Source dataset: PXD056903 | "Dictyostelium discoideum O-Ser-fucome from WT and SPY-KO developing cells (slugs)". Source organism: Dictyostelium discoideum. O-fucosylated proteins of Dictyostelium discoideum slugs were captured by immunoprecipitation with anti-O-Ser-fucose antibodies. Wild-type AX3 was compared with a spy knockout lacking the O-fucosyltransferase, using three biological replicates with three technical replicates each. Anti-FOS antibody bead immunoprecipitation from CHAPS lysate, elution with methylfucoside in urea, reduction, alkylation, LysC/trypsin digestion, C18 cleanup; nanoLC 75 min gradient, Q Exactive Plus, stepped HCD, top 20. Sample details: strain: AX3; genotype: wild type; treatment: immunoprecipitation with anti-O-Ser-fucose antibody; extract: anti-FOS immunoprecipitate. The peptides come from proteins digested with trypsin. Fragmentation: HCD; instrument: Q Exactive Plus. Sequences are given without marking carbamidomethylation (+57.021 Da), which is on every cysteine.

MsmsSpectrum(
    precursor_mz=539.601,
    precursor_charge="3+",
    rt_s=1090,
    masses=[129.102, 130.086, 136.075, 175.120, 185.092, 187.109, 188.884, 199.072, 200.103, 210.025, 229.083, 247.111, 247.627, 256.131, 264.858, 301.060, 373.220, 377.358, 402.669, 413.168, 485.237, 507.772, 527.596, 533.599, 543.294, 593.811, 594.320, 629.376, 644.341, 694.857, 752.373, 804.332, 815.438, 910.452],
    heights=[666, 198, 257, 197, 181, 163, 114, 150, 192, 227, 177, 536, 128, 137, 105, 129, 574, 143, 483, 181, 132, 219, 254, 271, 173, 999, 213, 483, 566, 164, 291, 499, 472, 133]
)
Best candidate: [Acetyl]-ADTTTAAQADQKPTR
Assignment confidence: firm
Mods: acetylation on the N-terminus; Formula: C65H109N21O27; Bond coverage: 10 of 14; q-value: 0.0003; Protein's organism: Dictyostelium discoideum; Neutral mass: 1615.781 Da
Peak annotations: 175.12 -> y1 | 200.10 -> int AQ | 229.08 -> b2 | 373.22 -> y3 | 413.17 -> b4-H2O | 507.77 -> y9²⁺ | 533.60 -> p-H2O³⁺ | 543.29 -> y10²⁺ | 593.81 -> y11²⁺ | 629.38 -> y5 | 644.34 -> y12²⁺ | 694.86 -> y13²⁺ | 752.37 -> y14²⁺ | 815.44 -> y7